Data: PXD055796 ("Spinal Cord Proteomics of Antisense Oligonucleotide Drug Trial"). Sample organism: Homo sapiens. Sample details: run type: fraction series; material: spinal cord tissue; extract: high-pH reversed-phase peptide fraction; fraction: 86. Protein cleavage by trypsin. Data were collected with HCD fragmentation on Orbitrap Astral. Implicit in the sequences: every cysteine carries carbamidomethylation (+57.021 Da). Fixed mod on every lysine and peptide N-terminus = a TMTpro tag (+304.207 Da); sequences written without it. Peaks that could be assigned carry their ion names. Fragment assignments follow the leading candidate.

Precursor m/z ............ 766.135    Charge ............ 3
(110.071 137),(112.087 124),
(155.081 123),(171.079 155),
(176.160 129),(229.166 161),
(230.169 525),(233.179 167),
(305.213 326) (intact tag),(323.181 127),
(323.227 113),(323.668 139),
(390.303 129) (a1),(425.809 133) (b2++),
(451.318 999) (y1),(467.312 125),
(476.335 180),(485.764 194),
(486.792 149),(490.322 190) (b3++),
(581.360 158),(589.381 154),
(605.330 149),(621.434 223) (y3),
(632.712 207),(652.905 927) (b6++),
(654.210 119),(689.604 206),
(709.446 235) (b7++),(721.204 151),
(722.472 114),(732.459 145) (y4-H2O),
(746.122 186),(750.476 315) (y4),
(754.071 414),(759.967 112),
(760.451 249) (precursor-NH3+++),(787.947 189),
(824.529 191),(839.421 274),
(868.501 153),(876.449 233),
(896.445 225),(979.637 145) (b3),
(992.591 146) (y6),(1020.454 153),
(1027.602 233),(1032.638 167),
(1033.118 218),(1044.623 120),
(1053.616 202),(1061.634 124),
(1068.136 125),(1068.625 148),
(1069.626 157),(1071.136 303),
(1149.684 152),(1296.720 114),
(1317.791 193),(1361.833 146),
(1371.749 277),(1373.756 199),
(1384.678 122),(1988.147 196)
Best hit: IKEPIDIEEGIK
Est. probability: 0.99
Theoretical neutral mass: 2295.3871 Da | Share of listed intensity explained: 31% | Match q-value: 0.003 | From protein: Succinate--CoA ligase [ADP-forming] subunit beta, mitochondrial (SUCLA2, Q9P2R7)